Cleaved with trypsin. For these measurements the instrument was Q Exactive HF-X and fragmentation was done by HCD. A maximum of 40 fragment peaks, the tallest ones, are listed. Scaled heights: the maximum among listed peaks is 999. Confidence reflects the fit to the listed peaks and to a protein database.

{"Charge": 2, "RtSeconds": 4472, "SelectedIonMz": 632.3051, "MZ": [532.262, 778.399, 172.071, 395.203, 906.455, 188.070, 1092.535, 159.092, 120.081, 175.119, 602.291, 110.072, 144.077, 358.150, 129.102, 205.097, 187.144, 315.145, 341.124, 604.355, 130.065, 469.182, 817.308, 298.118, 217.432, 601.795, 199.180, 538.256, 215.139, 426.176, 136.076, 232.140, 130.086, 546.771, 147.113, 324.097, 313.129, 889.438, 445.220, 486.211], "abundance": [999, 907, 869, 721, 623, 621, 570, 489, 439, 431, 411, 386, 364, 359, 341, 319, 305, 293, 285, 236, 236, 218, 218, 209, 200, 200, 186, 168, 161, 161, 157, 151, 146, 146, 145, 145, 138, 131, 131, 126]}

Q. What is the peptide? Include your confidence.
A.
- [Carbamyl]-QWQFVHGYR, probability 0.90

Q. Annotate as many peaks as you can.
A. y4 (532.262) | y6 (778.399) | b1 (172.071) | y3 (395.203) | y7 (906.455) | y8 (1092.535) | imm W (159.092) | imm F (120.081) | y1 (175.119) | imm H (110.072) | a1 (144.077) | b2 (358.150) | int. WQ (315.145) | b2-NH3 (341.124) | b3-NH3 (469.182) | y8-NH3++ (538.256) | imm Y (136.076) | y8++ (546.771) | y7-NH3 (889.438) | y7-NH3++ (445.220) | b3 (486.211)

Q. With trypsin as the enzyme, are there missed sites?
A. There are none.

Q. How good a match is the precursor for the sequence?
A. The theoretical m/z is 632.3045, which gives an error of +0.9 ppm.

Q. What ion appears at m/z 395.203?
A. The peak at m/z 395.203 is y3: the last 3 residues (GYR), charge 1+.